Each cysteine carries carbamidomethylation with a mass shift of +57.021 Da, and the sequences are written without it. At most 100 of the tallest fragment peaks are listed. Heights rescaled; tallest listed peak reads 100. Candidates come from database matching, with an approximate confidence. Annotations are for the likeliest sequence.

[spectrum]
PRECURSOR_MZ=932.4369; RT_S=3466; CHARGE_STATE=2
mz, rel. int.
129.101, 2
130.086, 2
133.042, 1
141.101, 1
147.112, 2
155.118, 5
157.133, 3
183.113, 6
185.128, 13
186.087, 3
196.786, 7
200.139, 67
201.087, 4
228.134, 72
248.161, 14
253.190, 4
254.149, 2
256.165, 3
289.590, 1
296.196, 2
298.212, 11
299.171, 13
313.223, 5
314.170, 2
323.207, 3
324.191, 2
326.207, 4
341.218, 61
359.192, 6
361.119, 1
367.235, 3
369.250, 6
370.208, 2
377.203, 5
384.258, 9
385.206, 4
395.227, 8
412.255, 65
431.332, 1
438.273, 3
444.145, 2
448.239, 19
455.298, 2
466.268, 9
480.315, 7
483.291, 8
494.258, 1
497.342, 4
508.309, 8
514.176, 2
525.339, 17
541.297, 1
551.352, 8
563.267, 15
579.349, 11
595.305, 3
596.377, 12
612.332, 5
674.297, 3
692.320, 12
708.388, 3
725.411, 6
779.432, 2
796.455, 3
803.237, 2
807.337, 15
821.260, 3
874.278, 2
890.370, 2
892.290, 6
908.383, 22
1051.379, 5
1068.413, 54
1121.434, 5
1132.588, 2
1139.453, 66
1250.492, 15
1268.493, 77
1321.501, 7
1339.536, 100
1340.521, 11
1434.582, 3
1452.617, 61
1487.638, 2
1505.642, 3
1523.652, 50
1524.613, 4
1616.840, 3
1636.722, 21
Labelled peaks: 147.112 -> y_1 +K; 248.161 -> y_2 +T; 377.203 -> y_3 +E; 448.239 -> y_4 +A; 563.267 -> y_5 +D; 807.337 -> y_7 +DE; 908.383 -> y_8 +T; 1068.413 -> y_9 +C; 1139.453 -> y_10 +A; 1268.493 -> y_11 +E; 1339.536 -> y_12 +A; 1452.617 -> y_13 +L; 1523.652 -> y_14 +A; 1636.722 -> y_15 +L; 228.134 -> b_2 +NI; 341.218 -> b_3 +L; 412.255 -> b_4 +A; 525.339 -> b_5 +L; 596.377 -> b_6 +A; 796.455 -> b_8 +EA; 129.101 -> y_1-H2O; 130.086 -> y_1-NH3; 359.192 -> y_3-H2O; 674.297 -> y_6-H2O; 890.370 -> y_8-H2O; 1051.379 -> y_9-NH3; 1121.434 -> y_10-H2O; 1250.492 -> y_11-H2O; 1505.642 -> y_14-H2O; 323.207 -> b_3-H2O; 324.191 -> b_3-NH3; 395.227 -> b_4-NH3; 508.309 -> b_5-NH3; 579.349 -> b_6-NH3; 708.388 -> b_7-NH3; 779.432 -> b_8-NH3; 200.139 -> a_2; 313.223 -> a_3; 384.258 -> a_4; 497.342 -> a_5; 157.133 -> LA-CO internal; 185.128 -> LA internal; 201.087 -> AE internal; 256.165 -> ALA internal; 298.212 -> ILA internal; 314.170 -> LAE internal; 361.119 -> EAC internal; 369.250 -> LALA internal; 385.206 -> ALAE internal; 133.042 -> imm. C(cam)
Matches:
1) NILALAEACTDEDAETK (secure, 99%)
Mass error: +1.3 ppm
Share of listed intensity explained: 85%
Observed mass: 1862.859 Da
Stretches of unproven order: N1-I2, D11-E12

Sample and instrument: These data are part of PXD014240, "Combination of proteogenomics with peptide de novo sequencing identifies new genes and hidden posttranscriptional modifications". The sample derives from Sordaria macrospora. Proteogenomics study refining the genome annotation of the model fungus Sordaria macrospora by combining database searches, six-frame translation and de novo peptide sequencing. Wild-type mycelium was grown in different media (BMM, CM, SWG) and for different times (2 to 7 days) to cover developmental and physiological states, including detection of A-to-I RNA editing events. Conditions of this sample: strain: R19027 (wild type); genotype: wild type; genome: PRJNA391581; material: mycelium; time: 7 days; medium: BMM liquid medium; method: trypsin digestion, pH 8. The sample was digested using trypsin.